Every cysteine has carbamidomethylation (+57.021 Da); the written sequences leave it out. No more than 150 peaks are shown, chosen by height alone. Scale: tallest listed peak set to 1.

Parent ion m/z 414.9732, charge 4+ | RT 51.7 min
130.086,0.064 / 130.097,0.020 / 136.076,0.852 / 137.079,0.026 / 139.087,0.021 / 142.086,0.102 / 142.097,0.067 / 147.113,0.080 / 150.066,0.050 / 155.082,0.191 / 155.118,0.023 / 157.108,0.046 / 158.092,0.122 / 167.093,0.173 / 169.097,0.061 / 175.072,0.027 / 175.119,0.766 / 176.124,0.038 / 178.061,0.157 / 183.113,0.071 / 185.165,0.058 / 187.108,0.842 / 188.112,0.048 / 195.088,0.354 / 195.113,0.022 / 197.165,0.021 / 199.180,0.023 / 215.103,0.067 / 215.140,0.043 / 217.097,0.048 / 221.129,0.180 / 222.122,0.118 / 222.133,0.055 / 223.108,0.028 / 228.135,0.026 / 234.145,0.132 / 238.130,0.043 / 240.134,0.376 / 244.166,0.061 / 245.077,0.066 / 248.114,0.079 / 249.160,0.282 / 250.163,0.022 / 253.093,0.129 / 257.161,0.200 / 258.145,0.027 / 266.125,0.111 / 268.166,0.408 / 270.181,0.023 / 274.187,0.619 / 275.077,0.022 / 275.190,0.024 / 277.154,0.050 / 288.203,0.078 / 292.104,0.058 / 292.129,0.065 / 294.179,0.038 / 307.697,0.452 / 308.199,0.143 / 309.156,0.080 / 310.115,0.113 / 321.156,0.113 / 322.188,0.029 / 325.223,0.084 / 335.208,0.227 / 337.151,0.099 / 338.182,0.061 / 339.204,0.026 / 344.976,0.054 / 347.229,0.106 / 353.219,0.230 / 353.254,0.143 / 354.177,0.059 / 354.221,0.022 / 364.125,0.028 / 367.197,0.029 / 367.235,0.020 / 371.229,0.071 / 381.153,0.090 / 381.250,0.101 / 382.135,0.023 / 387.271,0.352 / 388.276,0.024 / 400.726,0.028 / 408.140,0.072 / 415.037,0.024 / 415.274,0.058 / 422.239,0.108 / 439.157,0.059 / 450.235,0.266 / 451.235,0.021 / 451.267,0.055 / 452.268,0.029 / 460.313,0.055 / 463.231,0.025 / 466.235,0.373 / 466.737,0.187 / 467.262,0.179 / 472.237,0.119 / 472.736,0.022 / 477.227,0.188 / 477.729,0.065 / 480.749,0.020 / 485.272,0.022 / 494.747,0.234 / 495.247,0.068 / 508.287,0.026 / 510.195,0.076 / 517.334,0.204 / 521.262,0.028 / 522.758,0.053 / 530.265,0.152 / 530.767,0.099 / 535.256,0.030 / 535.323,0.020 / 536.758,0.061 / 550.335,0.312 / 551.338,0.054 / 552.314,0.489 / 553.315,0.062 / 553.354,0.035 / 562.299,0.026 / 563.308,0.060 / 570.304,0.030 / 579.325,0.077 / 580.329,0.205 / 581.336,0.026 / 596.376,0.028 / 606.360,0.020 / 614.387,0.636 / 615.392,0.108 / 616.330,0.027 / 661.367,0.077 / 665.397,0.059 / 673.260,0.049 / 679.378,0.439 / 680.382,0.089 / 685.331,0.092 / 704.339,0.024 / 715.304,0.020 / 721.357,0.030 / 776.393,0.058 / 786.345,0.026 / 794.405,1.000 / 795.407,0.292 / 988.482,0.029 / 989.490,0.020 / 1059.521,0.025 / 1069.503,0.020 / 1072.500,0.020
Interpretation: EKINLAGHDEYIVR [0.99]
PTMs: none; Chemical formula: C73H117N21O23; Share of listed intensity explained: 50%; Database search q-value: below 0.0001; Protein match: Ketol-acid reductoisomerase (KK1_024673, A0A151SEY7); Residues: 80-93; Measured neutral mass: 1655.864 Da; Residues the ladder does not order: E1-K2
Peak labels: 136.08 is imm(Y), 137.08 is imm(Y) 13C, 157.11 is y1-H2O+, 158.09 is y1-NH3+, 167.09 is int GH-CO, 175.12 is y1+, 176.12 is y1+ 13C, 195.09 is int GH, 228.14 is int IN, 240.13 is b2-H2O+, 245.08 is int DE, 249.16 is int YI-CO, 250.16 is int YI-CO 13C, 253.09 is int HD, 257.16 is y2-NH3+, 258.15 is b2+, 266.13 is int AGH, 274.19 is y2+, 275.19 is y2+ 13C, 277.15 is int YI, 310.12 is int GHD, 353.22 is b3-H2O+, 354.22 is b3-H2O+ 13C, 364.13 is int HDE-H2O, 371.23 is b3+, 381.15 is int AGHD, 382.14 is int HDE, 387.27 is y3+, 388.28 is y3+ 13C, 408.14 is int DEY, 439.16 is int GHDE, 466.24 is y7++, 466.74 is y7++ 13C, 467.26 is b4-H2O+, 480.75 is b9-H2O++, 485.27 is b4+, 494.75 is y8++, 495.25 is y8++ 13C, 521.26 is y9-H2O++, 530.27 is y9++, 530.77 is y9++ 13C, 550.34 is y4+, 551.34 is y4+ 13C, 661.37 is y5-H2O+, 679.38 is y5+, 680.38 is y5+ 13C, 776.39 is y6-H2O+, 794.41 is y6+, 795.41 is y6+ 13C, 988.48 is y8+, 989.49 is y8+ 13C, 1059.52 is y9+

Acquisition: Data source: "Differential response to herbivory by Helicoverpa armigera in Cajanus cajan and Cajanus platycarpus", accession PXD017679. Biological source: Cajanus cajan. The sample: material: leaf. Protease: trypsin. Analysis was carried out on Q Exactive HF.